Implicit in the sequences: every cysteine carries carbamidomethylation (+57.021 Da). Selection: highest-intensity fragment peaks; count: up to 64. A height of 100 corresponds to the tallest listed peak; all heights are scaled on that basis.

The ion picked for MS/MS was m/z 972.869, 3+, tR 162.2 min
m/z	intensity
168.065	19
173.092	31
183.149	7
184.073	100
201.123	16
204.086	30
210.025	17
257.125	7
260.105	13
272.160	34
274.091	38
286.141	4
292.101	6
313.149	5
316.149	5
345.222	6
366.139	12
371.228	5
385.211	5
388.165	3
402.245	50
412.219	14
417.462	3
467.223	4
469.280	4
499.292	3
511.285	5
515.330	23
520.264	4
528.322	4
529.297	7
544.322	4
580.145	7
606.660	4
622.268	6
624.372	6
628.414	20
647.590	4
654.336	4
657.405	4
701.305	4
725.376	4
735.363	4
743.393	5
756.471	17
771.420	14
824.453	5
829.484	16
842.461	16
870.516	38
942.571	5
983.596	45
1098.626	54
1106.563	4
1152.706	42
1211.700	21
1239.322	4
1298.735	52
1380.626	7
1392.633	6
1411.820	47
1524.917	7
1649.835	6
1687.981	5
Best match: TAVVSALEAMQQYIISLDINQLIGGLR (99%)
Modifications: none
Calculated monoisotopic mass: 2915.5790 Da
Explained intensity: 57%
Bond coverage: 19 of 26
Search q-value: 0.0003
From protein: Apolipoprotein B-100 (apoba, A0A1S3SQ44)
Protein positions: 2031-2057
Protein's organism: Salmo salar
Precursor neutral mass: 2915.585 Da
Order taken from the database: T1-A2, S5-A6, L7-E8, M10-Q12, G25-R27
Ion assignments:
1098.626,y10
1298.735,y12
402.245,y4
1411.820,y13
983.596,y9
870.516,y8
272.160,b3
173.092,b2
515.330,y5
1211.700,y11
628.414,y6
756.471,y7
201.123,internal-IS
842.461,b9
771.420,b8
260.105,internal-MQ
529.297,b6
257.125,internal-QQ
1524.917,y14
624.372,b7-H2O
345.222,y3
1687.981,y15
824.453,b9-H2O
371.228,b4
385.211,internal-ALEA
511.285,b6-H2O
316.149,internal-SLD
388.165,internal-MQQ

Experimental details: The sample was obtained from Salmo salar. Conditions of this sample: material: blood plasma. Digestion was done with trypsin. Instrument | Q Exactive.